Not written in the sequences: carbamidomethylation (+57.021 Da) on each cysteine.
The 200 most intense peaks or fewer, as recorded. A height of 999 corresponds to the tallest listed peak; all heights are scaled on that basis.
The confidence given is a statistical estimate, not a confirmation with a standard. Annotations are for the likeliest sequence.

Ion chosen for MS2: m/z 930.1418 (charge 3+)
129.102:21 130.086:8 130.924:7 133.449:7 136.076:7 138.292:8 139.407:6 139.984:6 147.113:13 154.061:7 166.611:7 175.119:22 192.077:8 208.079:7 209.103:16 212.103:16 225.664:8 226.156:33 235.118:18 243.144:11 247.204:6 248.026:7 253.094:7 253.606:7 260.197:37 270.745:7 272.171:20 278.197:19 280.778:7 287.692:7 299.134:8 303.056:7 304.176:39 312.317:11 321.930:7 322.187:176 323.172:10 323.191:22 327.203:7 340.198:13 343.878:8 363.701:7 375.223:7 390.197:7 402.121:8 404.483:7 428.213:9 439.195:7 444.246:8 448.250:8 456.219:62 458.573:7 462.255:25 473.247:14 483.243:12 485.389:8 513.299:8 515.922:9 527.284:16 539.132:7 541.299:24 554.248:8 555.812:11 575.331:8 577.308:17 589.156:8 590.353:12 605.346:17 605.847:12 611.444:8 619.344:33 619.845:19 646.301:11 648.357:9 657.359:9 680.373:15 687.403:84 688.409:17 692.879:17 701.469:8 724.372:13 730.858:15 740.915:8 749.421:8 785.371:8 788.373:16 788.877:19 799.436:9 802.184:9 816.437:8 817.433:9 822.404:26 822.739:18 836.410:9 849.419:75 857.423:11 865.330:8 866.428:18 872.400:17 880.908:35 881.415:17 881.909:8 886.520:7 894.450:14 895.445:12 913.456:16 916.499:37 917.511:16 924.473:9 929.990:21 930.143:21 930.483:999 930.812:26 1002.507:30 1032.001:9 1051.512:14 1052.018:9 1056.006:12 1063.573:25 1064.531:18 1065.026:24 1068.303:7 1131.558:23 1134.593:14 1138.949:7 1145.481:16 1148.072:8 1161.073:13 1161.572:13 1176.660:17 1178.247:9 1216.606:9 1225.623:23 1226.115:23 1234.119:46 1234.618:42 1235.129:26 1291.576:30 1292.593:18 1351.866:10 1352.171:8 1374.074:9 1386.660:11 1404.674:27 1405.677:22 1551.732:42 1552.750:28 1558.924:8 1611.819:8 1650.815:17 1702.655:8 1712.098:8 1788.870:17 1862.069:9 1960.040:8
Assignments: 147.113 y1, 260.197 y2, 375.223 y3, 462.255 y4, 590.353 y5, 687.403 y6, 816.437 y7, 473.247 y8(2+), 1002.507 y9, 1131.558 y10, 1291.576 y11, 646.301 y11(2+), 1404.674 y12, 1551.732 y13, 1650.815 y14, 894.450 y15(2+), 1064.531 y18(2+), 1234.119 y21(2+), 322.187 b3, 886.520 b8, 619.344 b11(2+), 692.879 b12(2+), 749.421 b13(2+), 1051.512 b18(2+), 129.102 y1-18, 130.086 y1-17, 444.246 y4-18, 799.436 y7-17, 1386.660 y12-18, 1056.006 y18-17(2+), 1225.623 y21-17(2+), 304.176 b3-18, 740.915 b13-17(2+), 913.456 b16-18(2+), 924.473 prec-17(3+), 930.143 prec(3+), 209.103 internal AH, 212.103 internal PN, 226.156 internal KP, 235.118 internal HP, 243.144 internal NK, 253.094 internal DH, 340.198 internal PNK, 428.213 internal PKSD, 541.299 internal PKSDL, 577.308 internal PKDHV, 680.373 internal PNKPKD, 323.191 b3+i, 619.845 b11(2+)+i, 688.409 y6+i, 1052.018 b18(2+)+i, 1065.026 y18(2+)+i, 1226.115 y21-17(2+)+i, 1234.618 y21(2+)+i, 1235.129 y21(2+)+2i, 1405.677 y12+i
Best candidate: LAHPNKPKDHVFLCEGEEPKSDLK, 99%
Calculated monoisotopic mass: 2787.4014 Da
Error: +0.8 ppm
Share of listed intensity explained: 36%
Bonds covered: 18 of 23
From protein: Jupiter microtubule associated homolog 2 (JPT2, Q9H910)

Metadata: The sample material stems from Homo sapiens. Recorded for this sample: clinical group: histologically normal; time: fetal; material: ovary; extract: basic reversed-phase peptide fractionation; method: basic reversed-phase fractionation, LTQ Orbitrap Elite; fraction: 03. The digestion used trypsin. The technique used to fragment the peptides was HCD.